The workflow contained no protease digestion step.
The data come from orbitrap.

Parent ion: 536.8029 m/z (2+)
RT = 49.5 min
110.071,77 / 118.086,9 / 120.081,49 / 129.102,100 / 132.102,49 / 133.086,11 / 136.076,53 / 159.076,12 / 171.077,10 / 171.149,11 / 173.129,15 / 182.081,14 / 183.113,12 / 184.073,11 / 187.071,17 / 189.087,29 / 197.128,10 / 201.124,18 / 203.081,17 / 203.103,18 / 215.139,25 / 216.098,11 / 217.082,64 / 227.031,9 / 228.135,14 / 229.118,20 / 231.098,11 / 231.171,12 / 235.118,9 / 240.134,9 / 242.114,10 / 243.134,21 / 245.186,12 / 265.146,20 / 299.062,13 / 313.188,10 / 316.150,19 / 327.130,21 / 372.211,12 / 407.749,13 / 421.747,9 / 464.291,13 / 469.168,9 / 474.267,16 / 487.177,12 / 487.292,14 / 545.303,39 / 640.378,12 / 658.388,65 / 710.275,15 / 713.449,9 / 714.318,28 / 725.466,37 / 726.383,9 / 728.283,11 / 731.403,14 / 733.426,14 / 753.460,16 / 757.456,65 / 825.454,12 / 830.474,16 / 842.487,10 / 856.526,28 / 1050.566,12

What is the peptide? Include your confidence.
SEVVLAGERL, near certain, 99%

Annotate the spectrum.
132.102: y1 | 474.267: y4 | 545.303: y5 | 658.388: y6 | 757.456: y7 | 856.526: y8 | 217.082: b2 | 316.150: b3 | 640.378: y6-H2O | 189.087: a2